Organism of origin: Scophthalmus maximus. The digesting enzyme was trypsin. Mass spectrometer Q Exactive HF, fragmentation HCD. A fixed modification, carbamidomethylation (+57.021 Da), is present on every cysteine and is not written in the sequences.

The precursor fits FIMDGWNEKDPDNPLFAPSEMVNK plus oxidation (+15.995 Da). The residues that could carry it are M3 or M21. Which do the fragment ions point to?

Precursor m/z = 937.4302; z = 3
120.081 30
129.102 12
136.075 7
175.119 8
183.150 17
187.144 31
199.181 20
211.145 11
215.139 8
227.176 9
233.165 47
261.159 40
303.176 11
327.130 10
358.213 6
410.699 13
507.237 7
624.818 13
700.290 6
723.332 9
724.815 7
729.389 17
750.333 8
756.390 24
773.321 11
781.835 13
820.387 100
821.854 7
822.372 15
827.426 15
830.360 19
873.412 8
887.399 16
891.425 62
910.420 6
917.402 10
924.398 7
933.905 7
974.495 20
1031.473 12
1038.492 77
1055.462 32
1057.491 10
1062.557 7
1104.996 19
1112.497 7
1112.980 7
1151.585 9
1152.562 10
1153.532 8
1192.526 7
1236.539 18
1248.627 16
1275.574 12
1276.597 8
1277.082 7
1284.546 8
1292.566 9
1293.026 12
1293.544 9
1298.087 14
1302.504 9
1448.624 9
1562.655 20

What is seen for y7 at 820.387, y8 at 891.425 and y9 at 1038.492 fits M21 and does not fit M3. So it is M21: FIMDGWNEKDPDNPLFAPSEM[+15.9949]VNK.

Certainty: 99%
Explained peaks: imm F (120.081) | y1-18 (129.102) | int PL-28 (183.150) | int PL (211.145) | a2 (233.165) | b2 (261.159) | int PDN (327.130) | int PLF (358.213) | y7^2 (410.699) | b4 (507.237) | y11^2 (624.818) | y6 (723.332) | b12^2 (724.815) | b6 (750.333) | y7-64 (756.390) | b13-17^2 (773.321) | b13^2 (781.835) | y7 (820.387) | b14-17^2 (821.854) | y8-64 (827.426) | b14^2 (830.360) | y8-18 (873.412) | y8 (891.425) | y9-64 (974.495) | y9 (1038.492) | y10 (1151.585) | b10 (1236.539) | y11 (1248.627) | b22^2 (1275.574) | b12 (1448.624) | b13 (1562.655)